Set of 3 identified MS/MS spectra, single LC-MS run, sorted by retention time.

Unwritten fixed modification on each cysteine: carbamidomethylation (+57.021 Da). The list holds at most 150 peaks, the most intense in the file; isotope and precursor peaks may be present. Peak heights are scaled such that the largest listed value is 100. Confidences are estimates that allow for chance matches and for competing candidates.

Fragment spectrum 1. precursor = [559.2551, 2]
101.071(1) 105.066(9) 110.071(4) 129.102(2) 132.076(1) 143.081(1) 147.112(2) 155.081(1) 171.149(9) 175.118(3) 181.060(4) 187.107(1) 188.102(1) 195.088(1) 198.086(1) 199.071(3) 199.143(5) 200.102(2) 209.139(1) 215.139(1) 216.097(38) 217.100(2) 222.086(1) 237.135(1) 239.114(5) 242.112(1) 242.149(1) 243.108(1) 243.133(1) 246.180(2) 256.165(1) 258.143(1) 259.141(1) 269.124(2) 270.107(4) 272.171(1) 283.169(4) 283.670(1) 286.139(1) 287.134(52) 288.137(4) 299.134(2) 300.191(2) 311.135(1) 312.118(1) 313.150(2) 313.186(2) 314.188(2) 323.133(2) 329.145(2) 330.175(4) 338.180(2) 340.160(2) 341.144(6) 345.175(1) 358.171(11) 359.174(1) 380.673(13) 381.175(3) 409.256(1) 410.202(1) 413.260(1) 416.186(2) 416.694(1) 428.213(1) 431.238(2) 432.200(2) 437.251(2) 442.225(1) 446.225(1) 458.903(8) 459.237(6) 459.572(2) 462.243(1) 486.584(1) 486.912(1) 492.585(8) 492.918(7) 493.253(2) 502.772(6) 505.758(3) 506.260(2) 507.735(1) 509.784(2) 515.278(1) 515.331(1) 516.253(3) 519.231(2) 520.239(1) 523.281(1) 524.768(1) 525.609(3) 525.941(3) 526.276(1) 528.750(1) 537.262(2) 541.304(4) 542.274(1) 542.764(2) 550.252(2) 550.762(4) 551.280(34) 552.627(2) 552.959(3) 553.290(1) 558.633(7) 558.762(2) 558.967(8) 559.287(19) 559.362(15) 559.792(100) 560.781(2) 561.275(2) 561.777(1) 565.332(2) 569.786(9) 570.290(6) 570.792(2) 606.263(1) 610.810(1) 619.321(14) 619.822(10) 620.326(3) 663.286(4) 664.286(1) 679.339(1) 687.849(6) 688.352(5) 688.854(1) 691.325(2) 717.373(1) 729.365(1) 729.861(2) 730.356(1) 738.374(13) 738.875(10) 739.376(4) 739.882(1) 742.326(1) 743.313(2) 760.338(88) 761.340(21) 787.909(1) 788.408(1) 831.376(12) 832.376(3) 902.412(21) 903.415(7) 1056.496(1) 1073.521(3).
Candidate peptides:
#1 SQAAPGSSPCR [99%]
PTMs: only the fixed ones
Precursor error: -2.3 ppm
Organism: Homo sapiens
Peaks accounted for:
101.071: imm. Q
143.081: int AA
155.081: int PG
175.118: y1
188.102: a2
198.086: b2-H2O
199.071: b2-NH3
200.102: int QA
216.097: b2
217.100: b2 iso1
242.112: int PGS
259.141: a3
269.124: b3-H2O
270.107: b3-NH3
287.134: b3
288.137: b3 iso1
313.150: int APGS
329.145: int PGSS
330.175: a4
340.160: b4-H2O
341.144: b4-NH3
358.171: b4
359.174: b4 iso1
380.673: y7++
381.175: y7++ iso1
432.200: y3
519.231: y4
520.239: y4 iso1
550.252: prec-H2O++
606.263: y5
663.286: y6
664.286: y6 iso1
742.326: y7-H2O
743.313: y7-NH3
760.338: y7
761.340: y7 iso1
831.376: y8
832.376: y8 iso1
902.412: y9
903.415: y9 iso1

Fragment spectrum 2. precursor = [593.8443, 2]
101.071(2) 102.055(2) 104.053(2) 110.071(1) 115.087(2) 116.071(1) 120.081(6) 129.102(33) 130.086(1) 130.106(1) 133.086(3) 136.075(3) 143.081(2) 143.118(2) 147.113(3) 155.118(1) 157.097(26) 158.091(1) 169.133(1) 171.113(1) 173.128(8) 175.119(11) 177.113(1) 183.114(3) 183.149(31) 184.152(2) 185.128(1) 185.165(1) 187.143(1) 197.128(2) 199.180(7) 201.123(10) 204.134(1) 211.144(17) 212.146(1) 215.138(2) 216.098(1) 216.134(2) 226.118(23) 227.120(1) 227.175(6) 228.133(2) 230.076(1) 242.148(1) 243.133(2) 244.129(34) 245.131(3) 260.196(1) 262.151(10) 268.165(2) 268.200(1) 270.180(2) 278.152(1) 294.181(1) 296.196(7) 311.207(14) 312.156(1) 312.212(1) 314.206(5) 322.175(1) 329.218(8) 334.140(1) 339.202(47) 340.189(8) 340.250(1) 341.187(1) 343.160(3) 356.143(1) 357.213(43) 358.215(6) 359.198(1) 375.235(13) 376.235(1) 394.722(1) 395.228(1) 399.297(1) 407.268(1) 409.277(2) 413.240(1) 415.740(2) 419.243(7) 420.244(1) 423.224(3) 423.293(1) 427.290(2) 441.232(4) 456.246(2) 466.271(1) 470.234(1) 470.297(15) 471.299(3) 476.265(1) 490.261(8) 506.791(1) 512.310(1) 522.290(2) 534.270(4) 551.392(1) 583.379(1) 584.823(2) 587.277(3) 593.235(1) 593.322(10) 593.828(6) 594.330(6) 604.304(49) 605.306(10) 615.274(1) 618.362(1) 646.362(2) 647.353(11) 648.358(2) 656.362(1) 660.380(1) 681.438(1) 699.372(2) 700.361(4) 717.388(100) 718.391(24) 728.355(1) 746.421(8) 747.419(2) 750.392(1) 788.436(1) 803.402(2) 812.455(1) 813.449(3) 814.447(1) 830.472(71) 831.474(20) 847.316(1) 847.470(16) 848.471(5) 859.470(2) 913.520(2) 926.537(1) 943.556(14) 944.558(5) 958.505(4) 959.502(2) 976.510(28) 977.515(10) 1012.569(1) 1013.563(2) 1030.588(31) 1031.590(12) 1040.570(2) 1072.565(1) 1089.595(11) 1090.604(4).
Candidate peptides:
#1 [Carbamyl]-LSLLLNDISR [99%]
PTMs: carbamylation on the N-terminus
Precursor error: +1.9 ppm
Organism: Homo sapiens
Peaks accounted for:
129.102: a1
130.106: a1 iso1
157.097: b1
158.091: y1-NH3
173.128: int SL-CO
175.119: y1
183.114: int SL-H2O
199.180: int LL-CO
201.123: int SL
216.134: a2
226.118: b2-H2O
227.120: b2-H2O iso1
227.175: int LL
228.133: int LN
230.076: int ND
244.129: b2
245.131: b2 iso1
262.151: y2
296.196: int SLL-H2O
314.206: int SLL
329.218: a3
339.202: b3-H2O
343.160: int LND
357.213: b3
358.215: b3 iso1
359.198: y6++
375.235: y3
376.235: y3 iso1
415.740: y7++
427.290: int SLLL
456.246: int LLND
470.297: b4
471.299: b4 iso1
490.261: y4
506.791: y9-H2O++
583.379: b5
587.277: y5-NH3
604.304: y5
605.306: y5 iso1
699.372: y6-H2O
700.361: y6-NH3
717.388: y6
718.391: y6 iso1
812.455: b7
813.449: y7-NH3
814.447: y7-NH3 iso1
830.472: y7
831.474: y7 iso1
926.537: y8-NH3
943.556: y8
944.558: y8 iso1
1012.569: b9
1013.563: y9-NH3
1030.588: y9
1031.590: y9 iso1

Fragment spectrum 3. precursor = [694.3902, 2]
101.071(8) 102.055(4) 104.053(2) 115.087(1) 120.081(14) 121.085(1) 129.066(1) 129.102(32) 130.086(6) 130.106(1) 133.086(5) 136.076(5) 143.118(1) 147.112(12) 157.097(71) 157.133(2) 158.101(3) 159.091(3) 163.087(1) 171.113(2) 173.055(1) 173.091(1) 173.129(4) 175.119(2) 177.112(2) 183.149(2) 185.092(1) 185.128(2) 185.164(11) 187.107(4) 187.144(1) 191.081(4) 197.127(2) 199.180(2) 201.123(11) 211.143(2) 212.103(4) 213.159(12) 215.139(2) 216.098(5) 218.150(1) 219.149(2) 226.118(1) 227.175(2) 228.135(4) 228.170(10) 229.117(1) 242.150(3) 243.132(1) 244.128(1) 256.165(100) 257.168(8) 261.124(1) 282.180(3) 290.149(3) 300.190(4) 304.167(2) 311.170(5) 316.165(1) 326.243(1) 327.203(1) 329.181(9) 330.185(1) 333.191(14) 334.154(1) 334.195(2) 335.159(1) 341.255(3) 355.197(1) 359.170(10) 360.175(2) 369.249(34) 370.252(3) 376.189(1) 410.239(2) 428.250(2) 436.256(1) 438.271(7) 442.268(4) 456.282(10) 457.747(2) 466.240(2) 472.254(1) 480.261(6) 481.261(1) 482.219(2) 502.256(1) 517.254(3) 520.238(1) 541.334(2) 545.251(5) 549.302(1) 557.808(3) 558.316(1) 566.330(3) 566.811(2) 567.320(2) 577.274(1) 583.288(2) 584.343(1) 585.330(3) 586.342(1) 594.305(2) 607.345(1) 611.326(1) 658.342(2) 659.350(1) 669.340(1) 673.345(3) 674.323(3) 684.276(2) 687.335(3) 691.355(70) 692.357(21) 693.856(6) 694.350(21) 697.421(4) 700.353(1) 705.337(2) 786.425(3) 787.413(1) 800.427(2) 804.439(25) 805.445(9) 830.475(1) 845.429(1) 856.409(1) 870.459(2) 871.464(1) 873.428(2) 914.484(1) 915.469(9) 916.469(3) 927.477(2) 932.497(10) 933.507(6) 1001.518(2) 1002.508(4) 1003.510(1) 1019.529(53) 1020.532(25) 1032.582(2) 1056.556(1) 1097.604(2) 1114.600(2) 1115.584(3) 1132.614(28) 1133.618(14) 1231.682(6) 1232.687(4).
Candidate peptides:
#1 [Carbamyl]-LVLSQLPNFWK [99%]
PTMs: carbamylation on the N-terminus
Precursor error: -0.1 ppm
Organism: Homo sapiens
Peaks accounted for:
101.071: imm. Q
120.081: imm. F
121.085: imm. F iso1
129.102: a1
130.086: y1-NH3
130.106: a1 iso1
147.112: y1
157.097: b1
158.101: b1 iso1
159.091: imm. W
173.129: int LS-CO
183.149: int LP-CO
185.164: int VL-CO
201.123: int LS
211.143: int LP
212.103: int PN
213.159: int VL
216.098: int SQ
228.170: a2
242.150: int QL
256.165: b2
257.168: b2 iso1
282.180: int VLS-H2O
300.190: int VLS
311.170: int LSQ-H2O
316.165: y2-NH3
329.181: int LSQ
330.185: int LSQ iso1
333.191: y2
334.154: int FW
334.195: y2 iso1
341.255: a3
359.170: int PNF
360.175: int PNF iso1
369.249: b3
370.252: b3 iso1
428.250: int VLSQ
438.271: b4-H2O
442.268: int LSQL
456.282: b4
472.254: int LPNF
480.261: y3
481.261: y3 iso1
545.251: int PNFW
557.808: y9-H2O++
566.330: b5-H2O
566.811: y9++
577.274: y4-NH3
584.343: b5
594.305: y4
607.345: y10-H2O++
674.323: y5-NH3
691.355: y5
692.357: y5 iso1
697.421: b6
787.413: y6-NH3
804.439: y6
805.445: y6 iso1
915.469: y7-NH3
916.469: y7-NH3 iso1
932.497: y7
933.507: y7 iso1
1001.518: y8-H2O
1002.508: y8-NH3
1003.510: y8-NH3 iso1
1019.529: y8
1020.532: y8 iso1
1114.600: y9-H2O
1115.584: y9-NH3
1132.614: y9
1133.618: y9 iso1
1231.682: y10
1232.687: y10 iso1

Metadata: Organism(s): Homo sapiens. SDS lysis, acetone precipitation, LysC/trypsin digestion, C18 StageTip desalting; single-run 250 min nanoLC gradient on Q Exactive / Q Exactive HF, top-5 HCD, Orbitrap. The sample: material: cell line; strain: 59M. The enzyme used for digestion was trypsin. The data were collected using HCD fragmentation.